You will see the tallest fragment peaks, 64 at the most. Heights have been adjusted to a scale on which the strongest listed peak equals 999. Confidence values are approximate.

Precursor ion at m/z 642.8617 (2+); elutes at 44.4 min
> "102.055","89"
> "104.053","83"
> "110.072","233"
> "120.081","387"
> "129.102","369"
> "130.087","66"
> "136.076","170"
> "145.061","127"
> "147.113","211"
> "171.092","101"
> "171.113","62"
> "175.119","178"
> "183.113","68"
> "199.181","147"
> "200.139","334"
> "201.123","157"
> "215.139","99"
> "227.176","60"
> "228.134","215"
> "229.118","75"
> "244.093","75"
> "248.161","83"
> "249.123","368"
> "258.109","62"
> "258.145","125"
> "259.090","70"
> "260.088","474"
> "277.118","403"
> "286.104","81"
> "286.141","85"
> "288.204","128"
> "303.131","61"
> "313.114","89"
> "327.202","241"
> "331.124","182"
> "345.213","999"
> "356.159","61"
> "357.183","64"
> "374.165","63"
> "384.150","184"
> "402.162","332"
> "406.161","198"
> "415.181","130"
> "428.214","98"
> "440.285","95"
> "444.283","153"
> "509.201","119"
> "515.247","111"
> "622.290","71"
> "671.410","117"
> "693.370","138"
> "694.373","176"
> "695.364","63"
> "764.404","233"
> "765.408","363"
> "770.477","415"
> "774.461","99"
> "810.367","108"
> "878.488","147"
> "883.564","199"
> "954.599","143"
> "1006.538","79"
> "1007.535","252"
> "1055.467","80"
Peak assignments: 147.11 = y1 +K | 248.16 = y2 +T | 345.21 = y3 +P | 444.28 = y4 +V | 671.41 = y6 +NL | 770.48 = y7 +V | 883.56 = y8 +I | 954.60 = y9 +A | 145.06 = b2 +SG | 260.09 = b3 +D | 331.12 = b4 +A | 402.16 = b5 +A | 515.25 = b6 +I | 129.10 = y1-18 | 130.09 = y1-17 | 327.20 = y3-18 | 313.11 = b4-18 | 384.15 = b5-18 | 303.13 = a4 | 374.17 = a5 | 244.09 = internal GDA | 258.11 = internal DAA | 440.29 = internal IVNL
Assignment: SGDAAIVNLVPTK
Probability: 0.99
Mods: none
Monoisotopic mass: 1283.7085 Da
Share of listed intensity explained: 44%
Backbone bonds with an ion: 10 of 12
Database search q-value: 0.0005
Order taken from the database: S1-G2, N8-L9

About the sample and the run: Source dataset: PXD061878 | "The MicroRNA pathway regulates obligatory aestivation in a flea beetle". The material is from Psylliodes chrysocephalus. Experimental condition: material: whole body, adult females (pool of 4). The digesting enzyme was trypsin. The peptide ions were fragmented by HCD; the mass spectrometer was Q Exactive.